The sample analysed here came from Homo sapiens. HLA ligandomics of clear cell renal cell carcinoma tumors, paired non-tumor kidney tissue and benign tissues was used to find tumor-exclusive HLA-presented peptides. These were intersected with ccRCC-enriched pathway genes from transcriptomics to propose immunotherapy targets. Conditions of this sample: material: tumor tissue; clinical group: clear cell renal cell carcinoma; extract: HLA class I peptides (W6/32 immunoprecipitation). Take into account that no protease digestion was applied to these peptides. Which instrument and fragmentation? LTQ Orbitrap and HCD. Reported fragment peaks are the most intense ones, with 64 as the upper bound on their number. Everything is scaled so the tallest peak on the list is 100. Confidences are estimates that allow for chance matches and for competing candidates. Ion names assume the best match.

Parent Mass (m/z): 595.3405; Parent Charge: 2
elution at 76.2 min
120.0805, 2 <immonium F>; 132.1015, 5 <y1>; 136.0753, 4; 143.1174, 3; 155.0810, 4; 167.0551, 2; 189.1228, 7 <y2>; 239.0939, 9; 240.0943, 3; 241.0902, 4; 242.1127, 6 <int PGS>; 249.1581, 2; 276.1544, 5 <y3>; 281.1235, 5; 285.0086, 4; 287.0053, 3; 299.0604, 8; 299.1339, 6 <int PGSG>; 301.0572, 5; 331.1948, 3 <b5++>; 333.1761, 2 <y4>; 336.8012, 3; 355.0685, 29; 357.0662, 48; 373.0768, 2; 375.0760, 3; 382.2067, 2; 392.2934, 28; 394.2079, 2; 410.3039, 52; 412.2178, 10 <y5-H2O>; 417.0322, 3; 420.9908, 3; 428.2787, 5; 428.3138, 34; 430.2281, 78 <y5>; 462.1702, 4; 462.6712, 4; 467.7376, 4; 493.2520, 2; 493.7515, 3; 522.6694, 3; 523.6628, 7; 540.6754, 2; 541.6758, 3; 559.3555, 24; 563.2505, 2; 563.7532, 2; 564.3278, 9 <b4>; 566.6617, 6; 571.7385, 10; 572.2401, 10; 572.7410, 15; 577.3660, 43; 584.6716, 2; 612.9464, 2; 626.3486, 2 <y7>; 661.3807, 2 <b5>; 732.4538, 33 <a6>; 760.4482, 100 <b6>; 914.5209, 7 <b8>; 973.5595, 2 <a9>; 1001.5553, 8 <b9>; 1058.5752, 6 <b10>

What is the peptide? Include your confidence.
FRLFPVPGSGL
Probability: 0.99
Close rivals: n/a